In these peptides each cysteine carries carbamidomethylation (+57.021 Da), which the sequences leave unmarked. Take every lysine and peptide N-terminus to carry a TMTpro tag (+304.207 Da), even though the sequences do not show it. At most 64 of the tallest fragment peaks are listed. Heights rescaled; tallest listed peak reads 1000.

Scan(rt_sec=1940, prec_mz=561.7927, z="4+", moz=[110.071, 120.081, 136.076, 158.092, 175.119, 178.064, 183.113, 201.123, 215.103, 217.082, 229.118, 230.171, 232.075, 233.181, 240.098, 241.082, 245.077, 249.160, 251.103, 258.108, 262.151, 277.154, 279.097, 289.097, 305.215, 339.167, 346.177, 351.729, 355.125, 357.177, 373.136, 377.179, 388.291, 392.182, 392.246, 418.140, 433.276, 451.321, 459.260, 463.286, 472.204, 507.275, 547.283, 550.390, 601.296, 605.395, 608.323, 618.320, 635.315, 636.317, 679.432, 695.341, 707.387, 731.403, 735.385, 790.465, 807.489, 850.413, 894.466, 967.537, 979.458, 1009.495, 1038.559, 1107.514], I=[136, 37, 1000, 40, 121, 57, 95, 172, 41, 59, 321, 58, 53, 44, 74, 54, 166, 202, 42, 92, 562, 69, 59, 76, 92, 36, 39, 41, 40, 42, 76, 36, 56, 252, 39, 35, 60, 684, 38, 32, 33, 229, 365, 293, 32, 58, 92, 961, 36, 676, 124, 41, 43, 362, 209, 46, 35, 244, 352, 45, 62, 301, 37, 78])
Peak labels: 305.215 is whole tag; 339.167 is int. EQV-H2O; 355.125 is int. DEQ-H2O; 357.177 is int. EQV; 373.136 is int. DEQ; 392.246 is b1; 418.140 is int. CQE; 451.321 is y1; 472.204 is int. VDEQ; 507.275 is b2; 550.390 is y2; 608.323 is a3; 636.317 is b3; 679.432 is y3; 707.387 is a4; 735.385 is b4; 790.465 is y4-NH3; 807.489 is y4; 850.413 is b5; 979.458 is b6; 1038.559 is y6; 1107.514 is b7
ID: SDEVDEQVACQEVK, 0.90
Precursor mass error: +8.0 ppm
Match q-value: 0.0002
Source protein: A-kinase anchor protein 12 (AKAP12, Q02952)
Location: 1512-1525
Neutral mass: 2243.142 Da
Order taken from the database: A9-C10

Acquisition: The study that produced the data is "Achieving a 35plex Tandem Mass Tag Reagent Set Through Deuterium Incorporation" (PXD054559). Source organism: Homo sapiens. Proteolysis was carried out with trypsin. Fragmentation by HCD.